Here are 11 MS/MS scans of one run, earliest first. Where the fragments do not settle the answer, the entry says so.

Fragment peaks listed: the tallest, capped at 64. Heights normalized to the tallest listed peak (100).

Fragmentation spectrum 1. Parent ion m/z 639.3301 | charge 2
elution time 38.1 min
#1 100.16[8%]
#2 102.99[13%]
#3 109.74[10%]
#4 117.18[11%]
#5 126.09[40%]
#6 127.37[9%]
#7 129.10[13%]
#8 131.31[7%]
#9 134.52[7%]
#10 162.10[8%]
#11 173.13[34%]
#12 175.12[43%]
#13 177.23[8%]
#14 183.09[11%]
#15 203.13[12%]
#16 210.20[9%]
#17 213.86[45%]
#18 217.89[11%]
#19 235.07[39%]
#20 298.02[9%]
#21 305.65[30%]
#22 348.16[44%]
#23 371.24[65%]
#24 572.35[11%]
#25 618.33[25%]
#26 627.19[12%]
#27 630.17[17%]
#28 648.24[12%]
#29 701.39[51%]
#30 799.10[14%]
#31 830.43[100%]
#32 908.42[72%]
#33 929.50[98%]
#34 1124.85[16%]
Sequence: M(+15.99)SLVEEGAVK(+42.01)R picked at isotope +1
Certainty: high, 99%
Next best: nothing close
Mods: oxidation on M1 and acetylation on K10
Monoisotopic mass: 1275.6493 Da
Stretches of unproven order: M1-S2, G7-K10
Peak labels:
#1 100.16[8%] ?
#2 102.99[13%] ?
#3 109.74[10%] ?
#4 117.18[11%] ?
#5 126.09[40%] imm K(ac)-17
#6 127.37[9%] ?
#7 129.10[13%] ?
#8 131.31[7%] ?
#9 134.52[7%] ?
#10 162.10[8%] ?
#11 173.13[34%] ?
#12 175.12[43%] y1
#13 177.23[8%] ?
#14 183.09[11%] ?
#15 203.13[12%] ?
#16 210.20[9%] ?
#17 213.86[45%] ?
#18 217.89[11%] ?
#19 235.07[39%] b2
#20 298.02[9%] ?
#21 305.65[30%] ?
#22 348.16[44%] b3
#23 371.24[65%] ?
#24 572.35[11%] y5
#25 618.33[25%] ?
#26 627.19[12%] ?
#27 630.17[17%] ?
#28 648.24[12%] ?
#29 701.39[51%] y6
#30 799.10[14%] ?
#31 830.43[100%] y7
#32 908.42[72%] ?
#33 929.50[98%] y8
#34 1124.85[16%] ?

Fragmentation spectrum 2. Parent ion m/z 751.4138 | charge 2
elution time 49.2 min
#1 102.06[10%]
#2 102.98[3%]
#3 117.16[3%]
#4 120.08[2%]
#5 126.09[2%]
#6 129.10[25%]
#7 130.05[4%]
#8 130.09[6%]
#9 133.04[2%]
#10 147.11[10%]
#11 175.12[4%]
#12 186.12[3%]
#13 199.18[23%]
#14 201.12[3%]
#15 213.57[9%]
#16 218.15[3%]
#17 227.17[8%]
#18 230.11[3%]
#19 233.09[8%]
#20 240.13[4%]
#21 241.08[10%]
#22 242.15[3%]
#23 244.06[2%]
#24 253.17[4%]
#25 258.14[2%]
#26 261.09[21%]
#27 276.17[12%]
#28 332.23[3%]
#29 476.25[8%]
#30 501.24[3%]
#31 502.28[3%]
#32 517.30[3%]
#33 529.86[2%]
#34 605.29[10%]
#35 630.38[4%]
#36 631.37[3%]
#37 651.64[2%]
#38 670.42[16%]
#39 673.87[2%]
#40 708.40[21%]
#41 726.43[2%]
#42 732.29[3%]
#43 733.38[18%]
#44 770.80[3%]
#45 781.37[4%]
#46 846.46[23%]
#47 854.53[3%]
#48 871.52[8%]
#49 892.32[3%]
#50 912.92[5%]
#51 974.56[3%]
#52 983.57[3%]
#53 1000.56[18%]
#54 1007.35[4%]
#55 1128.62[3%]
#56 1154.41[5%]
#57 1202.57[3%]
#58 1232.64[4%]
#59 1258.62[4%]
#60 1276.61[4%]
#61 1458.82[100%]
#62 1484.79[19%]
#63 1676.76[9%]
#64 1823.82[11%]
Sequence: LLEEK(+42.01)LKEAETR picked at isotope +1
Certainty: fairly high, 95%
Next best: nothing close
Mods: acetylation on K5
Monoisotopic mass: 1499.8195 Da
Stretches of unproven order: E3-K5, A9-E10
Peak labels:
#1 102.06[10%] imm E
#2 102.98[3%] ?
#3 117.16[3%] ?
#4 120.08[2%] ?
#5 126.09[2%] imm K(ac)-17
#6 129.10[25%] ?
#7 130.05[4%] ?
#8 130.09[6%] ?
#9 133.04[2%] ?
#10 147.11[10%] ?
#11 175.12[4%] y1
#12 186.12[3%] ?
#13 199.18[23%] a2
#14 201.12[3%] ?
#15 213.57[9%] ?
#16 218.15[3%] ?
#17 227.17[8%] b2
#18 230.11[3%] ?
#19 233.09[8%] ?
#20 240.13[4%] ?
#21 241.08[10%] ?
#22 242.15[3%] ?
#23 244.06[2%] ?
#24 253.17[4%] ?
#25 258.14[2%] ?
#26 261.09[21%] ?
#27 276.17[12%] y2
#28 332.23[3%] ?
#29 476.25[8%] y4
#30 501.24[3%] ?
#31 502.28[3%] ?
#32 517.30[3%] ?
#33 529.86[2%] ?
#34 605.29[10%] y5
#35 630.38[4%] ?
#36 631.37[3%] ?
#37 651.64[2%] ?
#38 670.42[16%] ?
#39 673.87[2%] ?
#40 708.40[21%] ?
#41 726.43[2%] ?
#42 732.29[3%] ?
#43 733.38[18%] y6
#44 770.80[3%] ?
#45 781.37[4%] ?
#46 846.46[23%] y7
#47 854.53[3%] ?
#48 871.52[8%] ?
#49 892.32[3%] ?
#50 912.92[5%] ?
#51 974.56[3%] ?
#52 983.57[3%] ?
#53 1000.56[18%] ?
#54 1007.35[4%] ?
#55 1128.62[3%] ?
#56 1154.41[5%] ?
#57 1202.57[3%] ?
#58 1232.64[4%] ?
#59 1258.62[4%] ?
#60 1276.61[4%] ?
#61 1458.82[100%] ?
#62 1484.79[19%] ?
#63 1676.76[9%] ?
#64 1823.82[11%] ?

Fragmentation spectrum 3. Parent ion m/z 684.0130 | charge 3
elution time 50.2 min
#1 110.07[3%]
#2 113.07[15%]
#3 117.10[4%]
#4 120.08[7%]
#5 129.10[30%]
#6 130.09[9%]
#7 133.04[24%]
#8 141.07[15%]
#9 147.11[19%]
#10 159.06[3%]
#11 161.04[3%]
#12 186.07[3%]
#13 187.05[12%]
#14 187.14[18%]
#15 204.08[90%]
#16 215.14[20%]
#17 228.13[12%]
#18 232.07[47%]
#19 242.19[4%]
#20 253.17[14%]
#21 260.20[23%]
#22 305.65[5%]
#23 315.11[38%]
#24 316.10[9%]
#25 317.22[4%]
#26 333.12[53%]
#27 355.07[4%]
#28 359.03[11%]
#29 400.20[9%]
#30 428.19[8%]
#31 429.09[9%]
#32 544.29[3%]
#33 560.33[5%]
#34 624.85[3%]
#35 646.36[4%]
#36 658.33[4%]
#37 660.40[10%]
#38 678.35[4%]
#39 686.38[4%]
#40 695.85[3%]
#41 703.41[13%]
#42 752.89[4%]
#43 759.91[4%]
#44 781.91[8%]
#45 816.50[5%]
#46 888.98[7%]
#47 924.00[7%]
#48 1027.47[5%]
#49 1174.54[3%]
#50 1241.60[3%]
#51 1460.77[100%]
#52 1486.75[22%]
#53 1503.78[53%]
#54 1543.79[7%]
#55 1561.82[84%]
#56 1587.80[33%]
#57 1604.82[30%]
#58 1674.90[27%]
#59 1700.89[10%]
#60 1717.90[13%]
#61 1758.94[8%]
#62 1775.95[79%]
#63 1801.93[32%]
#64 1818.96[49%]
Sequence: no confident match

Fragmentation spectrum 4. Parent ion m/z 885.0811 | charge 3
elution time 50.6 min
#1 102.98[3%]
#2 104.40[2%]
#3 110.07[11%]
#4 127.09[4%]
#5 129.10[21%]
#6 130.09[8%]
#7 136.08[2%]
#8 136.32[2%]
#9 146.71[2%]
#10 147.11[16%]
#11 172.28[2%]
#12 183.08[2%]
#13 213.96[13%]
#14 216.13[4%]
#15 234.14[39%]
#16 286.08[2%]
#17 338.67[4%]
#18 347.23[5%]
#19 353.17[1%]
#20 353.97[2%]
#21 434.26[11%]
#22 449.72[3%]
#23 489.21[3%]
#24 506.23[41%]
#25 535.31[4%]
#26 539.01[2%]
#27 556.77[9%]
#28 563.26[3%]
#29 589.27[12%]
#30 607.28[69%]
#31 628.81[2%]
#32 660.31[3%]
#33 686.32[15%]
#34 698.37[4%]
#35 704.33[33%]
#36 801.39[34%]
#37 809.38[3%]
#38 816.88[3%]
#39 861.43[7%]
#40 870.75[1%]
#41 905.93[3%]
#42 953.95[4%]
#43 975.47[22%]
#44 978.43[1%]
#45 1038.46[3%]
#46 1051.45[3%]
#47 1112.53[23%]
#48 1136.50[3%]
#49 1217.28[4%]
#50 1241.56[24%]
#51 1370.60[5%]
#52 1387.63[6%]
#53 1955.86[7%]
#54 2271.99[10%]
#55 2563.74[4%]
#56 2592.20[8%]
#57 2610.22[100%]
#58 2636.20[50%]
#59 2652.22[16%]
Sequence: RSFDTPPPPMDEK(+42.01)HNYYTSISK picked at isotope +1
Certainty: high, 99%
Next best: nothing close
Mods: acetylation on K13
Monoisotopic mass: 2651.2326 Da
Stretches of unproven order: R1-D4, P9-D11
Peak labels:
#1 102.98[3%] ?
#2 104.40[2%] ?
#3 110.07[11%] imm H
#4 127.09[4%] ?
#5 129.10[21%] y1-18
#6 130.09[8%] y1-17
#7 136.08[2%] imm Y
#8 136.32[2%] ?
#9 146.71[2%] ?
#10 147.11[16%] y1
#11 172.28[2%] ?
#12 183.08[2%] ?
#13 213.96[13%] ?
#14 216.13[4%] y2-18
#15 234.14[39%] y2
#16 286.08[2%] ?
#17 338.67[4%] ?
#18 347.23[5%] y3
#19 353.17[1%] ?
#20 353.97[2%] ?
#21 434.26[11%] y4
#22 449.72[3%] b8(2+)
#23 489.21[3%] b4-17
#24 506.23[41%] b4
#25 535.31[4%] y5
#26 539.01[2%] ?
#27 556.77[9%] y9(2+)
#28 563.26[3%] ?
#29 589.27[12%] b5-18
#30 607.28[69%] b5
#31 628.81[2%] ?
#32 660.31[3%] ?
#33 686.32[15%] b6-18
#34 698.37[4%] y6
#35 704.33[33%] b6
#36 801.39[34%] b7
#37 809.38[3%] ?
#38 816.88[3%] ?
#39 861.43[7%] y7
#40 870.75[1%] ?
#41 905.93[3%] ?
#42 953.95[4%] ?
#43 975.47[22%] y8
#44 978.43[1%] ?
#45 1038.46[3%] ?
#46 1051.45[3%] ?
#47 1112.53[23%] y9
#48 1136.50[3%] ?
#49 1217.28[4%] ?
#50 1241.56[24%] b11
#51 1370.60[5%] b12
#52 1387.63[6%] ?
#53 1955.86[7%] ?
#54 2271.99[10%] ?
#55 2563.74[4%] ?
#56 2592.20[8%] ?
#57 2610.22[100%] ?
#58 2636.20[50%] ?
#59 2652.22[16%] precursor

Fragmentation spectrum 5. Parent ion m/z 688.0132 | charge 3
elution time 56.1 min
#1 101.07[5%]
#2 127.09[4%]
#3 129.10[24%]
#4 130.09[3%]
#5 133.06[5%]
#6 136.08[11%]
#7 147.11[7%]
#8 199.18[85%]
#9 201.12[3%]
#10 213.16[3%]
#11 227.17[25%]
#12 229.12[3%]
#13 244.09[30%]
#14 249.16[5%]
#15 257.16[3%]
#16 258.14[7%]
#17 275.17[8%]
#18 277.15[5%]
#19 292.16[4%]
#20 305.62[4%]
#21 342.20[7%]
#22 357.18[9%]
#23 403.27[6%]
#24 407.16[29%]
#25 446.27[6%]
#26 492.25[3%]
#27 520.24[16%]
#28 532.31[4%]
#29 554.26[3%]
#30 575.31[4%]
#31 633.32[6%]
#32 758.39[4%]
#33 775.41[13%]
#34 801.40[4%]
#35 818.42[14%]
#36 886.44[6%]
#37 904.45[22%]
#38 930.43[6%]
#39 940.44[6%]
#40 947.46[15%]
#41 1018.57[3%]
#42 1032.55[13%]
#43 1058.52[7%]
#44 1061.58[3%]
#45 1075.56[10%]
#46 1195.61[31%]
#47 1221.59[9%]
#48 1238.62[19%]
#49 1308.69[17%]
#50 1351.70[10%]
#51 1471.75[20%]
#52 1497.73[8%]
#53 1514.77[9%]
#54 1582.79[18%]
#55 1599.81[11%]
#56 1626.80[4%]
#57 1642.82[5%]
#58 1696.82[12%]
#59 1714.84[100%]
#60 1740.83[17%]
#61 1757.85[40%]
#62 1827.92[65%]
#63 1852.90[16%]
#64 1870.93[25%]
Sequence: (+43.01)-AEMEVLLASKARAEEESR
Certainty: very low, 35%
Next best: nothing close
Peak labels:
#1 101.07[5%] ?
#2 127.09[4%] ?
#3 129.10[24%] ?
#4 130.09[3%] ?
#5 133.06[5%] ?
#6 136.08[11%] ?
#7 147.11[7%] ?
#8 199.18[85%] ?
#9 201.12[3%] ?
#10 213.16[3%] ?
#11 227.17[25%] ?
#12 229.12[3%] ?
#13 244.09[30%] b2
#14 249.16[5%] ?
#15 257.16[3%] ?
#16 258.14[7%] ?
#17 275.17[8%] ?
#18 277.15[5%] ?
#19 292.16[4%] ?
#20 305.62[4%] ?
#21 342.20[7%] ?
#22 357.18[9%] ?
#23 403.27[6%] ?
#24 407.16[29%] ?
#25 446.27[6%] ?
#26 492.25[3%] ?
#27 520.24[16%] y4
#28 532.31[4%] ?
#29 554.26[3%] ?
#30 575.31[4%] ?
#31 633.32[6%] ?
#32 758.39[4%] ?
#33 775.41[13%] ?
#34 801.40[4%] ?
#35 818.42[14%] ?
#36 886.44[6%] ?
#37 904.45[22%] ?
#38 930.43[6%] y8-17
#39 940.44[6%] ?
#40 947.46[15%] y8
#41 1018.57[3%] ?
#42 1032.55[13%] ?
#43 1058.52[7%] y9-17
#44 1061.58[3%] ?
#45 1075.56[10%] y9
#46 1195.61[31%] ?
#47 1221.59[9%] ?
#48 1238.62[19%] ?
#49 1308.69[17%] ?
#50 1351.70[10%] ?
#51 1471.75[20%] ?
#52 1497.73[8%] ?
#53 1514.77[9%] ?
#54 1582.79[18%] ?
#55 1599.81[11%] ?
#56 1626.80[4%] ?
#57 1642.82[5%] ?
#58 1696.82[12%] ?
#59 1714.84[100%] ?
#60 1740.83[17%] ?
#61 1757.85[40%] ?
#62 1827.92[65%] ?
#63 1852.90[16%] ?
#64 1870.93[25%] ?

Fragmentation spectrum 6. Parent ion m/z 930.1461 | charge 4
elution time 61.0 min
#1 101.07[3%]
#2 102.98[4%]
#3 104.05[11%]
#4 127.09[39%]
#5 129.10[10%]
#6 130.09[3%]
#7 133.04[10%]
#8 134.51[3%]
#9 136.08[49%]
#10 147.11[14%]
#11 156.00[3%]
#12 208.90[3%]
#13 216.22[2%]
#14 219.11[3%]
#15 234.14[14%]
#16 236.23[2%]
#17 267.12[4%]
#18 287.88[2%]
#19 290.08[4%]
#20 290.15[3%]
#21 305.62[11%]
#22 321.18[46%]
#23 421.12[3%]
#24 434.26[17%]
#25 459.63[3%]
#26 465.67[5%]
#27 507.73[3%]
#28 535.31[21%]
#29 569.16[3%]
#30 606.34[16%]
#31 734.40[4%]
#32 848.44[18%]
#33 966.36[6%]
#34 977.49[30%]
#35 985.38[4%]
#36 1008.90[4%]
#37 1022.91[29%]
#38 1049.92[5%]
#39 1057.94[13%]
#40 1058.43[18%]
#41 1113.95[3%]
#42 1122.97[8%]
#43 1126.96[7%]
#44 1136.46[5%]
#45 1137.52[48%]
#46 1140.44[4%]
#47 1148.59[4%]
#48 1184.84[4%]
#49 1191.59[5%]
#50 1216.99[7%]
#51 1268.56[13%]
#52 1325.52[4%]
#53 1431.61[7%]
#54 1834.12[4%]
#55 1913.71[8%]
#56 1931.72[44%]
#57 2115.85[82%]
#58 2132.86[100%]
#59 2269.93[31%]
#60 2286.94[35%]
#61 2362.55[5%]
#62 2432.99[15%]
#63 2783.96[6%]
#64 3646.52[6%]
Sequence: EC(+57.02)C(+57.02)HGDLLEC(+57.02)ADDRAELAK(+42.01)YMC(+57.02)ENQATISSK picked at isotope +1
Certainty: high, 99%
Next best: nothing close
Mods: carbamidomethylation on C2, carbamidomethylation on C3, carbamidomethylation on C10, acetylation on K19 and carbamidomethylation on C22
Monoisotopic mass: 3715.5681 Da
Stretches of unproven order: E1-C2, C3-L8, E9-E16
Peak labels:
#1 101.07[3%] imm Q
#2 102.98[4%] ?
#3 104.05[11%] imm M
#4 127.09[39%] ?
#5 129.10[10%] y1-18
#6 130.09[3%] y1-17
#7 133.04[10%] imm C(cam)
#8 134.51[3%] ?
#9 136.08[49%] imm Y
#10 147.11[14%] y1
#11 156.00[3%] ?
#12 208.90[3%] ?
#13 216.22[2%] ?
#14 219.11[3%] ?
#15 234.14[14%] y2
#16 236.23[2%] ?
#17 267.12[4%] ?
#18 287.88[2%] ?
#19 290.08[4%] b2
#20 290.15[3%] ?
#21 305.62[11%] ?
#22 321.18[46%] y3
#23 421.12[3%] internal MC(+57.02)E
#24 434.26[17%] y4
#25 459.63[3%] ?
#26 465.67[5%] ?
#27 507.73[3%] ?
#28 535.31[21%] y5
#29 569.16[3%] b4-18
#30 606.34[16%] y6
#31 734.40[4%] y7
#32 848.44[18%] y8
#33 966.36[6%] b16(2+)
#34 977.49[30%] y9
#35 985.38[4%] b8
#36 1008.90[4%] ?
#37 1022.91[29%] b17(2+)
#38 1049.92[5%] b18-17(2+)
#39 1057.94[13%] ?
#40 1058.43[18%] b18(2+)
#41 1113.95[3%] ?
#42 1122.97[8%] ?
#43 1126.96[7%] ?
#44 1136.46[5%] ?
#45 1137.52[48%] y10
#46 1140.44[4%] ?
#47 1148.59[4%] ?
#48 1184.84[4%] ?
#49 1191.59[5%] ?
#50 1216.99[7%] ?
#51 1268.56[13%] y11
#52 1325.52[4%] ?
#53 1431.61[7%] y12
#54 1834.12[4%] ?
#55 1913.71[8%] b16-18
#56 1931.72[44%] b16
#57 2115.85[82%] b18
#58 2132.86[100%] ?
#59 2269.93[31%] ?
#60 2286.94[35%] ?
#61 2362.55[5%] ?
#62 2432.99[15%] ?
#63 2783.96[6%] ?
#64 3646.52[6%] ?

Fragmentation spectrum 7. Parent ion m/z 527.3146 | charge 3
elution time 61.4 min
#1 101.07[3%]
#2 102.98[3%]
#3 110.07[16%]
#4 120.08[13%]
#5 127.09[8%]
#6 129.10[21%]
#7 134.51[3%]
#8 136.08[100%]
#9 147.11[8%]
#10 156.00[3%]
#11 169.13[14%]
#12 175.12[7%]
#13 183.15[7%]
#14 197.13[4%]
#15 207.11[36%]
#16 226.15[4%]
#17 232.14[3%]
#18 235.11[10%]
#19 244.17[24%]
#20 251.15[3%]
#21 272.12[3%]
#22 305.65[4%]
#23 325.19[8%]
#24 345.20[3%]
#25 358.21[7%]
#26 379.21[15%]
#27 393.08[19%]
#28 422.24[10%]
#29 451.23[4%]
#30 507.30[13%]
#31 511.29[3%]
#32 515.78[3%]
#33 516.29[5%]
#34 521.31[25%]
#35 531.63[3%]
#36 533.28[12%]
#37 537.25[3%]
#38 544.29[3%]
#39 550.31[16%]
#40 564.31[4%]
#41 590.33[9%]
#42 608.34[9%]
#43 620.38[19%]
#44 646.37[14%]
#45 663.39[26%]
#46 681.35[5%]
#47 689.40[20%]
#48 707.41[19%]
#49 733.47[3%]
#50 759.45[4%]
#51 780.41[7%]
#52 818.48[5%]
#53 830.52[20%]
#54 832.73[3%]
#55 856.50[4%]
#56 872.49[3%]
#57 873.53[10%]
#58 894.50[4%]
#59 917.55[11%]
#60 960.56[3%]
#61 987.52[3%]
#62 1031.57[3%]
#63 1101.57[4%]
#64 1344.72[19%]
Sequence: none found

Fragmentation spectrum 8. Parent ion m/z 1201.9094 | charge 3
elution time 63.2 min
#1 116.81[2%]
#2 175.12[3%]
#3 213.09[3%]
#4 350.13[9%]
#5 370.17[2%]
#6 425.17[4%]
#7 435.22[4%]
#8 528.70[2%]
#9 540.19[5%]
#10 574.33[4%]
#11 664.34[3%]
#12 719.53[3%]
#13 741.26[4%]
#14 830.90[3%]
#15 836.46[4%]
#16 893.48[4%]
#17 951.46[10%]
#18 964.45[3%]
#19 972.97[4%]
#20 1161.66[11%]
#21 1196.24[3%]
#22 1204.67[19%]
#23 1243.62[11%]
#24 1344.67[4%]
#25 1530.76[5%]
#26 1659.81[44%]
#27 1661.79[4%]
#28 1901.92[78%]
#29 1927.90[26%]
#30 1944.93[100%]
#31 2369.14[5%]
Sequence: FSDITKDSVHLTWEPPDDDGGSPLTGYVVEK(+43.01)R
Certainty: low, 40%
Next best: nothing close
Peak labels:
#1 116.81[2%] ?
#2 175.12[3%] y1
#3 213.09[3%] internal PD
#4 350.13[9%] b3
#5 370.17[2%] ?
#6 425.17[4%] internal PPDD
#7 435.22[4%] internal LTGY
#8 528.70[2%] ?
#9 540.19[5%] internal PPDDD
#10 574.33[4%] y4
#11 664.34[3%] ?
#12 719.53[3%] ?
#13 741.26[4%] ?
#14 830.90[3%] ?
#15 836.46[4%] y6
#16 893.48[4%] y7
#17 951.46[10%] ?
#18 964.45[3%] y18-17(2+)
#19 972.97[4%] y18(2+)
#20 1161.66[11%] ?
#21 1196.24[3%] precursor-17(3+)
#22 1204.67[19%] y10
#23 1243.62[11%] b11
#24 1344.67[4%] b12
#25 1530.76[5%] b13
#26 1659.81[44%] b14
#27 1661.79[4%] ?
#28 1901.92[78%] ?
#29 1927.90[26%] y18-17
#30 1944.93[100%] y18
#31 2369.14[5%] ?

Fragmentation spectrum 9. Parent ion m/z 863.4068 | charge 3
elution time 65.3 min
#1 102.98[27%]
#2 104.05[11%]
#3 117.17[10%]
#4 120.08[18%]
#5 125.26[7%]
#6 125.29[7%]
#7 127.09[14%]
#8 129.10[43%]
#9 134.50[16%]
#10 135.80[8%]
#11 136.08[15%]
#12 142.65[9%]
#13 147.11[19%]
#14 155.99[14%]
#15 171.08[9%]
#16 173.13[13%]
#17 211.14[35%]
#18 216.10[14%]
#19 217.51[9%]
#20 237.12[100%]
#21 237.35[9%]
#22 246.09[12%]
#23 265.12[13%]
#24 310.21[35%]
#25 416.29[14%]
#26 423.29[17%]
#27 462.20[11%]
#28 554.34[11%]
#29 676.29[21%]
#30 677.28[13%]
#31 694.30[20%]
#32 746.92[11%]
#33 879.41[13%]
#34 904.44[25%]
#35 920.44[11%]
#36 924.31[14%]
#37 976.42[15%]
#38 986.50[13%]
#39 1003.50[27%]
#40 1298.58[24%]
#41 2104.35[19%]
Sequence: TYNTDVPLVLMN(+0.98)SFNTDEDTK(+42.01)K
Certainty: very low, 20%
Next best: TYNTDVPLVLMNSFN(+0.98)TDEDTK(+42.01)K - very low, 20%; TYNTDVPLVLMNSFNTDEDTK(+42.01)K picked at isotope +1 - very low, 15%
The 1 Da shift has two readings: isotope or deamidation.
Peak labels under the best match:
#1 102.98[27%] ?
#2 104.05[11%] imm M
#3 117.17[10%] ?
#4 120.08[18%] imm F
#5 125.26[7%] ?
#6 125.29[7%] ?
#7 127.09[14%] ?
#8 129.10[43%] y1-18
#9 134.50[16%] ?
#10 135.80[8%] ?
#11 136.08[15%] imm Y
#12 142.65[9%] ?
#13 147.11[19%] y1
#14 155.99[14%] ?
#15 171.08[9%] ?
#16 173.13[13%] ?
#17 211.14[35%] ?
#18 216.10[14%] ?
#19 217.51[9%] ?
#20 237.12[100%] a2
#21 237.35[9%] ?
#22 246.09[12%] ?
#23 265.12[13%] b2
#24 310.21[35%] internal VPL
#25 416.29[14%] ?
#26 423.29[17%] internal PLVL
#27 462.20[11%] b4-18
#28 554.34[11%] internal PLVLM
#29 676.29[21%] b6-18
#30 677.28[13%] ?
#31 694.30[20%] b6
#32 746.92[11%] ?
#33 879.41[13%] ?
#34 904.44[25%] b8
#35 920.44[11%] ?
#36 924.31[14%] ?
#37 976.42[15%] ?
#38 986.50[13%] ?
#39 1003.50[27%] b9
#40 1298.58[24%] ?
#41 2104.35[19%] ?

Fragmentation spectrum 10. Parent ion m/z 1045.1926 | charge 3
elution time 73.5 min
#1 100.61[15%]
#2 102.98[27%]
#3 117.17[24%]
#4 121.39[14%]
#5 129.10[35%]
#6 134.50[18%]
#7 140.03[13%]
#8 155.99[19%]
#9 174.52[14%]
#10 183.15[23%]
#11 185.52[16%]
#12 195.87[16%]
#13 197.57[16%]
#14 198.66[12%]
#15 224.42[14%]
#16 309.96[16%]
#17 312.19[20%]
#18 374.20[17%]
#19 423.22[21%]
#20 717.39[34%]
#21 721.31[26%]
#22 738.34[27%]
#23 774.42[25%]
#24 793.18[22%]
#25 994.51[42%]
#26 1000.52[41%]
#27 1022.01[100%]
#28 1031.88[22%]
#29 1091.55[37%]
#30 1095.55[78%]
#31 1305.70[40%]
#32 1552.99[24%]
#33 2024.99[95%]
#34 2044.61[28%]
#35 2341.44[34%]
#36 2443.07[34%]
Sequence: TKGSMLVSWTPPLDNGGSPITGYWLEK(+43.01)R
Certainty: low, 40%
Next best: nothing close
Peak labels:
#1 100.61[15%] ?
#2 102.98[27%] ?
#3 117.17[24%] ?
#4 121.39[14%] ?
#5 129.10[35%] ?
#6 134.50[18%] ?
#7 140.03[13%] ?
#8 155.99[19%] ?
#9 174.52[14%] ?
#10 183.15[23%] ?
#11 185.52[16%] ?
#12 195.87[16%] ?
#13 197.57[16%] ?
#14 198.66[12%] ?
#15 224.42[14%] ?
#16 309.96[16%] ?
#17 312.19[20%] internal PIT
#18 374.20[17%] b4
#19 423.22[21%] internal PPLD
#20 717.39[34%] b7
#21 721.31[26%] ?
#22 738.34[27%] ?
#23 774.42[25%] y5
#24 793.18[22%] ?
#25 994.51[42%] y7
#26 1000.52[41%] ?
#27 1022.01[100%] y18(2+)
#28 1031.88[22%] ?
#29 1091.55[37%] b10
#30 1095.55[78%] y8
#31 1305.70[40%] y10
#32 1552.99[24%] ?
#33 2024.99[95%] y18-18
#34 2044.61[28%] ?
#35 2341.44[34%] ?
#36 2443.07[34%] ?

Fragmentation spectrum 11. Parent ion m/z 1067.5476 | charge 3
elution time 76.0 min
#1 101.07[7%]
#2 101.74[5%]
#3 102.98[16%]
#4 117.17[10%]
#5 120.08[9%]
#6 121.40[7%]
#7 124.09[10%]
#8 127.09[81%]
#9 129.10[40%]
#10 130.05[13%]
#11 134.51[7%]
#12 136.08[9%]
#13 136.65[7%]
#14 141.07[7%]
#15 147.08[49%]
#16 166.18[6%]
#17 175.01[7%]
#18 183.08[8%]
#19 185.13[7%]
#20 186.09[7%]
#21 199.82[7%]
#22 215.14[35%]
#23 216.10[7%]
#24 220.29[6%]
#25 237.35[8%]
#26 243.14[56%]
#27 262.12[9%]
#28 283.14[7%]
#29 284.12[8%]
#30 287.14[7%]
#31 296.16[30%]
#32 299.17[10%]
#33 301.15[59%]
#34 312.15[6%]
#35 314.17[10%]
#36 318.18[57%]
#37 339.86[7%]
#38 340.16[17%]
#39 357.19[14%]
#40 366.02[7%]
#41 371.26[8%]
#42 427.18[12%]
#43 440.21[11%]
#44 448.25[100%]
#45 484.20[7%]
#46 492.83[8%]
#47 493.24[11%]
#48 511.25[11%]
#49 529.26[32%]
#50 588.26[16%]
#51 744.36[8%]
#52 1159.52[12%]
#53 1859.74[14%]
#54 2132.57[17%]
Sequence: ELASQPDVDGFLVGGASLKPEFVDIINAK(+42.01)Q picked at isotope +1
Certainty: low, 60%
Next best: nothing close
Peak labels:
#1 101.07[7%] imm Q
#2 101.74[5%] ?
#3 102.98[16%] ?
#4 117.17[10%] ?
#5 120.08[9%] imm F
#6 121.40[7%] ?
#7 124.09[10%] ?
#8 127.09[81%] ?
#9 129.10[40%] ?
#10 130.05[13%] y1-17
#11 134.51[7%] ?
#12 136.08[9%] ?
#13 136.65[7%] ?
#14 141.07[7%] ?
#15 147.08[49%] y1
#16 166.18[6%] ?
#17 175.01[7%] ?
#18 183.08[8%] ?
#19 185.13[7%] ?
#20 186.09[7%] internal GGA
#21 199.82[7%] ?
#22 215.14[35%] a2
#23 216.10[7%] internal GAS
#24 220.29[6%] ?
#25 237.35[8%] ?
#26 243.14[56%] b2
#27 262.12[9%] ?
#28 283.14[7%] ?
#29 284.12[8%] ?
#30 287.14[7%] internal ASQ
#31 296.16[30%] b3-18
#32 299.17[10%] y2-18
#33 301.15[59%] ?
#34 312.15[6%] internal PDV
#35 314.17[10%] b3
#36 318.18[57%] internal GFL
#37 339.86[7%] ?
#38 340.16[17%] ?
#39 357.19[14%] ?
#40 366.02[7%] ?
#41 371.26[8%] ?
#42 427.18[12%] internal PDVD
#43 440.21[11%] internal QPDV
#44 448.25[100%] ?
#45 484.20[7%] internal PDVDG
#46 492.83[8%] ?
#47 493.24[11%] ?
#48 511.25[11%] b5-18
#49 529.26[32%] b5
#50 588.26[16%] internal PEFVD
#51 744.36[8%] ?
#52 1159.52[12%] b11
#53 1859.74[14%] ?
#54 2132.57[17%] ?

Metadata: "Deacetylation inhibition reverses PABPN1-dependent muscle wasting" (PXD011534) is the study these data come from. This sample is of Mus musculus origin. Sample details: genotype: PABPN1 knockdown (shRNA); extract: acetyl-lysine peptide enrichment. The peptides result from digestion with trypsin. Acquisition instrument: Q Exactive.